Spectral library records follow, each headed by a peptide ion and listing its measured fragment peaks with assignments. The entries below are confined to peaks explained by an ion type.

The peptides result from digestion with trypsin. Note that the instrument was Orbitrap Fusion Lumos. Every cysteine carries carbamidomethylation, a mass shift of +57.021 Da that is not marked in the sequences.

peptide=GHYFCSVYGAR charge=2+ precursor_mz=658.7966
110.07   17 [Imm-H]
133.04   4 [Imm-C(cam)]
136.07   5 [Imm-Y]
167.09   25 [a2]
175.12   14 [y1]
195.09   92 [b2]
303.18   5 [y3]
340.14   5 [b3-H2O]
358.15   33 [b3]
449.21   4 [y4-NH3]
466.24   5 [y4]
652.34   13 [y6]
812.37   37 [y7]
959.44   71 [y8]
1122.50   100 [y9]
Match probability: 99%